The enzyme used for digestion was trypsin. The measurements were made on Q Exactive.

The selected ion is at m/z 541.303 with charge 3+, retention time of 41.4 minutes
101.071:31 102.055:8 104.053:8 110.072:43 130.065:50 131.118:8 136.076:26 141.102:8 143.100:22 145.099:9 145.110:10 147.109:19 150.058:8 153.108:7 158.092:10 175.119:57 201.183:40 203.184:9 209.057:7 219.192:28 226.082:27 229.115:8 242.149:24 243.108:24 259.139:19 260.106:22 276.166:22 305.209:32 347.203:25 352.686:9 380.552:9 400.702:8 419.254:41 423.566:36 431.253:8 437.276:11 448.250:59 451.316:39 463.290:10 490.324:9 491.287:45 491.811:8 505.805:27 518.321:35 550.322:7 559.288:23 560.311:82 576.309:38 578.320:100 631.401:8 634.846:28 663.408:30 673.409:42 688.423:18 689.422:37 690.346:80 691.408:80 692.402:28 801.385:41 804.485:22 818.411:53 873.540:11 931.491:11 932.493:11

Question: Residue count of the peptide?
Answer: It contains 11 residues.

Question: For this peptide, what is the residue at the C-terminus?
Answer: Arginine, i.e. R.

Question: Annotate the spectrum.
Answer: 175.119 = y1 +R | 276.166 = y2 +T | 347.203 = y3 +A | 448.250 = y4 +T | 576.309 = y5 +Q | 690.346 = y6 +N | 818.411 = y7 +Q | 931.491 = y8 +L | 491.287 = b1 +[iTRAQ8plex]-W | 578.320 = b2 +S | 691.408 = b3 +L | 804.485 = b4 +L | 158.092 = y1-NH3 | 259.139 = y2-NH3 | 559.288 = y5-NH3 | 801.385 = y7-NH3 | 400.702 = y7-H2O²⁺ | 560.311 = b2-H2O | 463.290 = a1 | 550.322 = a2 | 663.408 = a3 | 242.149 = int LQ | 243.108 = int QN | 101.071 = Imm-Q | 932.493 = y8 M+1

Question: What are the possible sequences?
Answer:
1. [iTRAQ8plex]-WSLLQNQTATR | 0.99

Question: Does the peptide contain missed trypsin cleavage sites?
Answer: It has none.

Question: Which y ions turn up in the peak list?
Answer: y1, y2, y3, y4, y5, y6, y7 and y8.